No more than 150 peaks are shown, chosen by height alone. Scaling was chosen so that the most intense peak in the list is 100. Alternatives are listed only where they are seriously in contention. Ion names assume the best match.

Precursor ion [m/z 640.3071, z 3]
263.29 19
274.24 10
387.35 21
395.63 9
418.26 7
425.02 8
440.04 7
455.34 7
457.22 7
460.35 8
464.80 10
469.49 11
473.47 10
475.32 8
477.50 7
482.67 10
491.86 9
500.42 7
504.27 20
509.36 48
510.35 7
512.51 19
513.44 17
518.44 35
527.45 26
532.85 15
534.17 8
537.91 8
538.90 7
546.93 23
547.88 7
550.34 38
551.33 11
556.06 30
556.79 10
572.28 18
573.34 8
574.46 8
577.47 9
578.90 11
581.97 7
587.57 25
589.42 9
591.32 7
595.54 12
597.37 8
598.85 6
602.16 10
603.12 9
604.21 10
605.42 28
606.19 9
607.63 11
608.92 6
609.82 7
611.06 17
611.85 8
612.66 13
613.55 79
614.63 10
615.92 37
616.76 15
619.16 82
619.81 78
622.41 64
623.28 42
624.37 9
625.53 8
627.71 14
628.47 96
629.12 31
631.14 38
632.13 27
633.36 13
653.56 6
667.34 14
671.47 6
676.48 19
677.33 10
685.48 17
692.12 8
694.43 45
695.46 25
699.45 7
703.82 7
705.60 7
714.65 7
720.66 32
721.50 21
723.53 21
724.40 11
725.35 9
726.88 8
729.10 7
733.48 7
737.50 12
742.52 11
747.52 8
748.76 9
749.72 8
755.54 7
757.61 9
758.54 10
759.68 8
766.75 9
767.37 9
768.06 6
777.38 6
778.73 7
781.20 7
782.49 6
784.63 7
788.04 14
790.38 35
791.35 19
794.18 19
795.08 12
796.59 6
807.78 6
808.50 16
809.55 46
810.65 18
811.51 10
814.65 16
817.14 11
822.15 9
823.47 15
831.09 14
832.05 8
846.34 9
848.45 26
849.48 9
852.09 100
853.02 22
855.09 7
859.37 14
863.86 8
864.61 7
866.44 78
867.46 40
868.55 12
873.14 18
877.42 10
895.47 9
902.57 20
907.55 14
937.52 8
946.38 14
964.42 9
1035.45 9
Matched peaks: y2 +VR 274.24 | y3 +L 387.35 | y4 +Y 550.34 | y6 +GS 694.43 | y7 +D 809.55 | y8 +G 866.44 | y9 +A 937.52 | y9^2 469.49 | y16^2 831.09 | b7 808.50 | b9^2 +SS 491.86 | b10^2 +A 527.45 | b12^2 +GD 613.55 | b14^2 +GS 685.48 | b16^2 +YL 823.47 | b17^2 +V 873.14 | b7-H2O 790.38 | b10-H2O^2 518.44 | b8 or y17^2 895.47 | y4 iso1 551.33 | b7-H2O iso1 791.35 | y7 iso1 810.65 | y8 iso1 867.46
Leading candidate: EEADHLLSSAGDGSYLVR
ID confidence: secure
Formula: C81H127N23O31; Calculated monoisotopic mass: 1917.9068 Da; Error: -3.8 ppm; Intensity explained: 24%; Backbone bonds with an ion: 10 of 17; From protein: Beta-chimaerin (A0A8W8NBR3); Location: 73-90; Taxon: Magallana gigas; Precursor neutral mass: 1917.899 Da; Residues whose order the peaks leave open: A3-L7, G13-S14

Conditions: Species of origin: Magallana gigas. Conditions of this sample: material: gill mitochondria; extract: phosphoprotein-enriched mitochondrial proteins. Cleavage enzyme: trypsin. Low-resolution MS/MS; allow 0.5 m/z on fragment masses.